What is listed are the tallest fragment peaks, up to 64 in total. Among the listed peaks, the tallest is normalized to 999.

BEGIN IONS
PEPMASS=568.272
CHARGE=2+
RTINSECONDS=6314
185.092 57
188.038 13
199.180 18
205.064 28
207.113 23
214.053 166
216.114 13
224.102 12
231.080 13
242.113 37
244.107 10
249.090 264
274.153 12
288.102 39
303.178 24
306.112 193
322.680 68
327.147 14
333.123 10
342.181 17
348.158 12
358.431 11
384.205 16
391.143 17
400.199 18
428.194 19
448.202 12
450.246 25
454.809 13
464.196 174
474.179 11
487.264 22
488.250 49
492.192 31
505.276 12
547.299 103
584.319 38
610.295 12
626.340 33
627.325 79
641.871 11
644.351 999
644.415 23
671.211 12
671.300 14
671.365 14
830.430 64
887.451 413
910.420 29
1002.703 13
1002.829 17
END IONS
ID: TM(+15.99)GWPPFAGR (confidence 99%)
Molecular formula: C52H74N14O13S
Monoisotopic mass: 1134.5280 Da
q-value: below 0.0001
From protein: HIT family protein (CT0058, Q8KGB0)
Location: 112-121
Organism: Chlorobaculum tepidum
Order not fixed by the main ion series: T1-M2, A8-R10
Ions assigned: {"b2-CH4SO": 185.09, "M(+15.99)G internal": 205.06, "GW-CO internal": 216.11, "b2-H2O": 231.08, "b3-CH4SO": 242.11, "GW internal": 244.11, "b2": 249.09, "y5^2+": 274.15, "b3-H2O": 288.10, "y3": 303.18, "b3": 306.11, "y6^2+": 322.68, "PPF internal": 342.18, "M(+15.99)GW internal": 391.14, "b4-CH4SO": 428.19, "y4": 450.25, "a4": 464.20, "b4-H2O": 474.18, "b4": 492.19, "y5": 547.30, "y6-NH3": 627.33, "y6": 644.35, "y7": 830.43, "y8": 887.45}

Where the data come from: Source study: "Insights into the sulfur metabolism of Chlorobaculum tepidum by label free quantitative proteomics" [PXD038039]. Species of origin: Chlorobaculum tepidum TLS. Experimental condition: material: whole cell lysate; time: 40 hours post incubation. The protease here was trypsin. These are HCD spectra.